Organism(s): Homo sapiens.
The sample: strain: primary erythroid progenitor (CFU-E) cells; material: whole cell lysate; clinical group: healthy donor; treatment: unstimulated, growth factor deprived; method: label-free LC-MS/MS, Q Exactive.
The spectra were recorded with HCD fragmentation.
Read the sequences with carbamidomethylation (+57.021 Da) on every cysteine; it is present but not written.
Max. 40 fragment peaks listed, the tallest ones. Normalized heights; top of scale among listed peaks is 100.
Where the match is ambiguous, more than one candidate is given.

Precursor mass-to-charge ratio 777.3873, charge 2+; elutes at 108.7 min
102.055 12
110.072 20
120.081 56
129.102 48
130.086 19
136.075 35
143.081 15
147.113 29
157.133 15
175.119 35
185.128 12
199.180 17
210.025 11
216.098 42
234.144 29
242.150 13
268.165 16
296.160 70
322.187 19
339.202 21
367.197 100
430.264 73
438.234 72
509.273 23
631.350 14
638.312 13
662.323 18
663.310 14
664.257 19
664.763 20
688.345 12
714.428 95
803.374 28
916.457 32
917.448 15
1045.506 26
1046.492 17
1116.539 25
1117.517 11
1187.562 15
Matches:
#1 [Gln->pyro-Glu]-QLAAAAEIDEEPVSK	99%
PTMs: cyclisation to pyroglutamate on the N-terminus
Molecular formula: C67H108N16O26
Monoisotopic mass: 1552.7621 Da
Error: -1.3 ppm
Explained intensity: 59%
Cleavages seen: 10 of 14
From protein: Nascent polypeptide-associated complex subunit alpha (NACA, Q13765)
Protein positions: 52-66
Species: Homo sapiens
Peak assignments: 367.197 b4, 430.264 y4, 438.234 b5, 296.160 b3, 129.102 y1-H2O, 916.457 y8, 147.113 y1, 234.144 y2, 803.374 y7, 1045.506 y9, 1116.539 y10, 509.273 b6, 339.202 a4, 130.086 y1-NH3, 268.165 a3, 143.081 int AA, 157.133 int LA-CO, 638.312 b7, 185.128 int LA, 102.055 E immonium, 688.345 y6